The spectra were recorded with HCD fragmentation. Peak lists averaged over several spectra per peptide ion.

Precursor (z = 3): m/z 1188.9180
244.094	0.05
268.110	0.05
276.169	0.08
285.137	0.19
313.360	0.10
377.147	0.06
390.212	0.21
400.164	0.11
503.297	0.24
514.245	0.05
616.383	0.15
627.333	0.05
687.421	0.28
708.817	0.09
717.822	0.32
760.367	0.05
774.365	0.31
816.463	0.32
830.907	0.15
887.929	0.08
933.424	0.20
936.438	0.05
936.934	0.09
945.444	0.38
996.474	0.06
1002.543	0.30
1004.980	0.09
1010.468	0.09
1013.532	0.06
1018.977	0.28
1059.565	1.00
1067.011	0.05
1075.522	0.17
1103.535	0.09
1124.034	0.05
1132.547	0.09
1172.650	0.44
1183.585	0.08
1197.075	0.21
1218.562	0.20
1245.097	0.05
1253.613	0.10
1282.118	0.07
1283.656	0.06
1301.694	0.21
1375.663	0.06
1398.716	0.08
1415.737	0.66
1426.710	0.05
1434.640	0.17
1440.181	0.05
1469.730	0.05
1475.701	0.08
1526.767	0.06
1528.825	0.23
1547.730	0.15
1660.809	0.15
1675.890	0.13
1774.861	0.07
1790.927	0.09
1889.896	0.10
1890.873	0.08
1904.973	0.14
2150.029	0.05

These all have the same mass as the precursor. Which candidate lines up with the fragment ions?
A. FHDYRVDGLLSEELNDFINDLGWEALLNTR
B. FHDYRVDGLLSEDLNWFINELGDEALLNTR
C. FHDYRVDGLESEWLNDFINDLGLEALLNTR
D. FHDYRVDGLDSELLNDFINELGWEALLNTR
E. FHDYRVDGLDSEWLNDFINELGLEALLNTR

Candidate D.

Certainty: 0.99
Assignments:
276.169 → y(2)
390.212 → y(3)
503.297 → y(4)
616.383 → y(5)
687.421 → y(6)
816.463 → y(7)
1002.543 → y(8)
1059.565 → y(9)
1172.650 → y(10)
1301.694 → y(11)
1415.737 → y(12)
1528.825 → y(13)
1675.890 → y(14)
1790.927 → y(15)
1904.973 → y(16)
285.137 → b(2)
400.164 → b(3)
933.424 → b(7)
1103.535 → b(9)
1218.562 → b(10)
1434.640 → b(12)
717.822 → b(12)(2+)
1547.730 → b(13)
774.365 → b(13)(2+)
1660.809 → b(14)
830.907 → b(14)(2+)
1774.861 → b(15)
887.929 → b(15)(2+)
1889.896 → b(16)
945.444 → b(16)(2+)
1018.977 → b(17)(2+)
2150.029 → b(18)
1075.522 → b(18)(2+)
1132.547 → b(19)(2+)
1197.075 → b(20)(2+)
1253.613 → b(21)(2+)
1282.118 → b(22)(2+)
1398.716 → y(12)-NH3
708.817 → b(12)-H2O(2+)
936.438 → b(16)-H2O(2+)
936.934 → b(16)-NH3(2+)
1010.468 → b(17)-NH3(2+)
1067.011 → b(18)-NH3(2+)
1124.034 → b(19)-NH3(2+)
1245.097 → b(21)-NH3(2+)
244.094 → NE internal
377.147 → NDF internal
1890.873 → b(16)+i